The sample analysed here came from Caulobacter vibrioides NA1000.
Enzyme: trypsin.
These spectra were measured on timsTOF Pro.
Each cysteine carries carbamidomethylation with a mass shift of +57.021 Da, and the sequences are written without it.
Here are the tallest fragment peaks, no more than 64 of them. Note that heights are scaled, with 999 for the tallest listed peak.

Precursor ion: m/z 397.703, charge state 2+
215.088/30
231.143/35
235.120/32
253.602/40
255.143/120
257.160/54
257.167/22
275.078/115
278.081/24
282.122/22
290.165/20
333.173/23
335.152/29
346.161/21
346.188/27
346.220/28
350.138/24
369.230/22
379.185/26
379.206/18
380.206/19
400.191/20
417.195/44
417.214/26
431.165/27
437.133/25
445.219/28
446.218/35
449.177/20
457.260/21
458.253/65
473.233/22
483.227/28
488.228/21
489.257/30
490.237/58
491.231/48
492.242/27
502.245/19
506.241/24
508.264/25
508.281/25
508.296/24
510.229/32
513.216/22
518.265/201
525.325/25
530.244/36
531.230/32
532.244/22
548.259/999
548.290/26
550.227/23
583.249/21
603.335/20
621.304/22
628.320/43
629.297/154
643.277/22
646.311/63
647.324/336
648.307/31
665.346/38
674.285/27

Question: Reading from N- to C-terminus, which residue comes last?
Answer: Arginine, symbol R.

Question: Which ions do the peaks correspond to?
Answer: 491.231: y4; 548.259: y5; 647.324: y6; 257.160: y2-NH3; 417.195: y3-NH3; 531.230: y5-NH3

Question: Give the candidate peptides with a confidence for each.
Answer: FVGGCVR
Estimated probability: 95%
Lower-ranked matches: -